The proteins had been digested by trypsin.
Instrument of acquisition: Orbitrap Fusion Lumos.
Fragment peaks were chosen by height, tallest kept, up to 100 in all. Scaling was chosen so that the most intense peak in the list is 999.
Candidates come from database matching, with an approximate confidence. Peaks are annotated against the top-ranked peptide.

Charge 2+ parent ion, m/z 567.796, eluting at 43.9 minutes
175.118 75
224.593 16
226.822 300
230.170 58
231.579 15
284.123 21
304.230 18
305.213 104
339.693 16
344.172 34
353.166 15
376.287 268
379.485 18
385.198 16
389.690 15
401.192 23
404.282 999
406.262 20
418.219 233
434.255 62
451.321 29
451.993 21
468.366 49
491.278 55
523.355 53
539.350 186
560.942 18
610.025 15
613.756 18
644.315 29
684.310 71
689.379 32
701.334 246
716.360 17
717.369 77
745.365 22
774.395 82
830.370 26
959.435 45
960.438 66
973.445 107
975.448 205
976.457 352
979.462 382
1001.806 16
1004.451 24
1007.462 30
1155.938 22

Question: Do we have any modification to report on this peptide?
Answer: Yes. To report: a TMTpro tag on the N-terminus.

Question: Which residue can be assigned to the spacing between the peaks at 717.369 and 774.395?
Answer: Gap of 57.026 observed, consistent with residue mass 57.021 for glycine (G).

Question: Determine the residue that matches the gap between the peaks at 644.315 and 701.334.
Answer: The observed gap, 57.019, agrees with the residue mass of glycine (G), 57.021.

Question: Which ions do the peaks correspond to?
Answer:
- y1, 175.118
- y3, 418.219
- y5, 644.315
- y6, 701.334
- b1, 434.255
- b2, 491.278
- b4, 717.369
- b5, 774.395
- y2-17, 344.172
- y3-17, 401.192
- y6-17, 684.310
- a1, 406.262
- a4, 689.379
- int GPE, 284.123
- whole tag, 305.213

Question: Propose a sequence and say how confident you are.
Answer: [TMTpro]-EGPEGWR (99%)